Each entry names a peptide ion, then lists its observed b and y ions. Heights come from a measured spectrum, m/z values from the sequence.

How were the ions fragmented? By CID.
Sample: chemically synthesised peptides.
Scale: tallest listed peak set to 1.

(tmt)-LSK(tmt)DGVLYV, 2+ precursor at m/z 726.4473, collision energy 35
281.150[0.010] (y2)
343.254[0.050] (b1)
394.234[0.030] (y3)
430.286[0.010] (b2)
451.789[0.900] (b4(2+))
480.300[0.090] (b5(2+))
529.834[0.330] (b6(2+))
586.376[1.000] (b7(2+))
667.908[0.920] (b8(2+))
902.571[0.050] (b4)
959.593[0.010] (b5)
1022.608[0.010] (y7)
1058.661[0.040] (b6)
1109.640[0.070] (y8)
1171.745[0.030] (b7)

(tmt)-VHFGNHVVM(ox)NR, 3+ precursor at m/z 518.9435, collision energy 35
175.119[0.054] (y1)
289.162[0.027] (y2)
307.187[0.027] (b3(2+))
317.671[0.014] (y5(2+))
329.239[0.054] (b1)
335.697[0.081] (b4(2+))
386.200[0.257] (y6(2+))
392.719[0.149] (b5(2+))
436.197[0.122] (y3)
443.222[0.095] (y7(2+))
461.248[1.000] (b6(2+))
466.298[0.297] (b2)
471.732[0.500] (y8(2+))
510.782[0.541] (b7(2+))
535.266[0.757] (y4)
545.267[0.203] (y9(2+))
560.317[0.176] (b8(2+))
613.366[0.149] (b3)
633.834[0.068] (b9(2+))
634.334[0.567] (y5)
670.387[0.108] (b4)
690.856[0.122] (b10(2+))
771.393[0.068] (y6)
784.430[0.257] (b5)
885.436[0.027] (y7)
921.489[0.014] (b6)
942.457[0.014] (y8)

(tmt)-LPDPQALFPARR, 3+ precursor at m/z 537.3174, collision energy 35
175.119[0.023] (y1)
250.159[0.012] (y4(2+))
343.254[0.105] (b1)
415.753[0.012] (y7(2+))
479.783[0.012] (y8(2+))
499.310[0.081] (y4)
555.334[1.000] (b3)
634.349[0.058] (y11(2+))
646.378[0.035] (y5)
718.417[0.058] (b11(2+))
759.462[0.023] (y6)
780.445[0.012] (b5)
851.482[0.023] (b6)
964.567[0.012] (b7)

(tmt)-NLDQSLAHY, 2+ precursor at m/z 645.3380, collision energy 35
319.140[0.290] (y2)
344.213[0.020] (b1)
390.177[0.070] (y3)
457.297[0.020] (b2)
503.261[0.020] (y4)
554.801[0.640] (b8(2+))
572.324[0.340] (b3)
590.293[0.030] (y5)
700.383[0.070] (b4)
718.352[0.090] (y6)
787.415[0.110] (b5)
833.379[0.010] (y7)
900.499[0.270] (b6)
946.463[0.020] (y8)
971.536[1.000] (b7)

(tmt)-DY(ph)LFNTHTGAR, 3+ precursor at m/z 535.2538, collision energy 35
175.119[0.130] (y1)
246.156[0.020] (y2)
271.146[0.250] (y5(2+))
303.178[0.280] (y3)
321.670[0.280] (y6(2+))
345.197[0.140] (b1)
378.691[0.410] (y7(2+))
404.225[1.000] (y4)
452.225[0.080] (y8(2+))
508.767[0.810] (y9(2+))
541.284[0.240] (y5)
588.227[0.220] (b2)
600.768[0.250] (b7(2+))
630.282[0.180] (y10(2+))
642.332[0.570] (y6)
651.292[0.130] (b8(2+))
679.803[0.060] (b9(2+))
701.311[0.770] (b3)
715.321[0.270] (b10(2+))
756.375[0.210] (y7)
848.379[0.680] (b4)
903.443[0.030] (y8)
962.422[0.310] (b5)
1063.470[0.070] (b6)

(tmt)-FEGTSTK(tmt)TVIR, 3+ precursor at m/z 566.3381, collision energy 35
175.119[0.190] (y1)
288.203[0.050] (y2)
377.239[0.140] (b1)
387.271[0.040] (y3)
423.292[0.050] (y5(2+))
473.816[0.050] (y6(2+))
488.319[0.060] (y4)
506.281[0.300] (b2)
517.332[0.060] (y7(2+))
596.367[0.750] (y9(2+))
605.348[0.380] (b7(2+))
655.871[0.640] (b8(2+))
660.888[0.420] (y10(2+))
664.350[0.100] (b4)
705.406[0.810] (b9(2+))
751.382[0.050] (b5)
761.948[1.000] (b10(2+))
845.577[0.020] (y5)
852.430[0.010] (b6)
1033.657[0.020] (y7)

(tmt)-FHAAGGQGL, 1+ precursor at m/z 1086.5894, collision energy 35
377.239[0.090] (b1)
502.262[0.030] (y6)
514.298[0.450] (b2)
573.299[0.050] (y7)
585.335[0.560] (b3)
656.372[0.560] (b4)
710.358[0.480] (y8)
713.393[0.280] (b5)
770.415[0.310] (b6)
898.473[1.000] (b7)
955.495[0.350] (b8)

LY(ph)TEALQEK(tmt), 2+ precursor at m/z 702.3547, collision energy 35
357.121[0.230] (b2)
376.276[0.350] (y1)
458.169[0.100] (b3)
473.774[0.020] (y6(2+))
505.318[0.600] (y2)
524.298[0.030] (y7(2+))
587.211[0.170] (b4)
633.377[1.000] (y3)
645.813[0.030] (y8(2+))
658.248[0.540] (b5)
746.461[0.620] (y4)
771.332[0.450] (b6)
817.498[0.340] (y5)
899.391[0.290] (b7)
946.541[0.150] (y6)
1028.434[0.220] (b8)
1047.588[0.340] (y7)

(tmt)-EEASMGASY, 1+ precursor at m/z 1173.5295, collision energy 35
359.213[0.070] (b1)
488.255[0.250] (b2)
559.292[0.280] (b3)
646.325[0.410] (b4)
777.365[0.400] (b5)
834.386[0.650] (b6)
905.424[1.000] (b7)
992.456[0.670] (b8)